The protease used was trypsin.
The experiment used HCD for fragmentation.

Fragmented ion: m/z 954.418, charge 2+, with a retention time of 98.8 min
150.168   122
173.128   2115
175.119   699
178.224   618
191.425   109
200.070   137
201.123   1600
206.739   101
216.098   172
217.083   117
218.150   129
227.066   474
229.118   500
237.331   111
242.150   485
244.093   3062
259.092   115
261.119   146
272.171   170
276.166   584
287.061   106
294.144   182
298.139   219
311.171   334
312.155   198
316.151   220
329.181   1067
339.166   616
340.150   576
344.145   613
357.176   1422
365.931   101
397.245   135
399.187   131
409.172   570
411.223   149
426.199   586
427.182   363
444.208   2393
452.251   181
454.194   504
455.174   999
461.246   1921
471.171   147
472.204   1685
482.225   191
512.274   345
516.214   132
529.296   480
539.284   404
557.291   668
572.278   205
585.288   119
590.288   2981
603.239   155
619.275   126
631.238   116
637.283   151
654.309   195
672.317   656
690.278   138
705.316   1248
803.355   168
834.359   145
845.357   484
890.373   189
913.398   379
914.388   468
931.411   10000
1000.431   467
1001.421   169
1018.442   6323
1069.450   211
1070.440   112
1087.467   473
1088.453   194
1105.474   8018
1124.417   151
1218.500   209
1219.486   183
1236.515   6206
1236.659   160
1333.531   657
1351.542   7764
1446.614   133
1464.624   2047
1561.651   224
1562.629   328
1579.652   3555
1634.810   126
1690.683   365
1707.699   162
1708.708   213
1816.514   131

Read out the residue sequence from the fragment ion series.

The precursor ion (m/z 954.418, charge 2+) has a neutral mass of 1906.821 Da.

y ions: C-terminus first, starting mass water plus a proton (19.018):
y1 175.119: +156.101 = R
y2 276.166: +101.047 = T
y4 461.246: +185.080 = a mass that would fit A + N, or G + Q
y5 590.288: +129.042 = E
y6 705.316: +115.028 = D
y7 834.359: +129.043 = E
y8 931.411: +97.052 = P
y9 1018.442: +87.031 = S
y10 1105.474: +87.032 = S
y11 1236.515: +131.041 = M
y12 1351.542: +115.027 = D
y13 1464.624: +113.082 = L/I
y14 1579.652: +115.028 = D
y15 1707.699: +128.047 = Q
Subtract the last y ion from the whole peptide (MH+): 200.13 = a mass that would fit L/I + S, or T + V

b series | from N-terminus | start H+ (1.007):
b2 201.123: +200.116 = a mass that would fit L/I + S, or T + V
b3 329.181: +128.058 = Q
b4 444.208: +115.027 = D
b5 557.291: +113.083 = L/I
b6 672.317: +115.026 = D
b7 803.355: +131.038 = M

Reading, N- to C-terminus: {200.116}QDLDMSSPEDE{185.080}TR (unresolved stretches are given as masses). Leu and Ile weigh the same, so both are written L.

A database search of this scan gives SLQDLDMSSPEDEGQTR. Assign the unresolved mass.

200.116: SL, 200.116 by calculation
185.080: GQ, 185.080 by calculation
Its calculated mass is 1906.821 Da, and the precursor gives 1906.821.

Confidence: almost certain, 99%
What each peak is:
173.128,a_2
175.119,y_1
201.123,b_2
216.098,internal QD-28
229.118,internal DL
242.150,internal LQ
244.093,internal QD
276.166,y_2
311.171,b_3-18
312.155,b_3-17
329.181,b_3
344.145,internal DLD
357.176,internal LQD
426.199,b_4-18
427.182,b_4-17
444.208,b_4
461.246,y_4
471.171,internal PEDE
472.204,internal QDLD
529.296,a_5
539.284,b_5-18
557.291,b_5
572.278,y_5-18
590.288,y_5
654.309,b_6-18
672.317,b_6
705.316,y_6
803.355,b_7
834.359,y_7
845.357,y_15-18^2
913.398,y_8-18
914.388,y_8-17
931.411,y_8
1000.431,y_9-18
1001.421,y_9-17
1018.442,y_9
1087.467,y_10-18
1088.453,y_10-17
1105.474,y_10
1218.500,y_11-18
1219.486,y_11-17
1236.515,y_11
1333.531,y_12-18
1351.542,y_12
1446.614,y_13-18
1464.624,y_13
1561.651,y_14-18
1562.629,y_14-17
1579.652,y_14
1690.683,y_15-17
1707.699,y_15
1708.708,y_15 iso1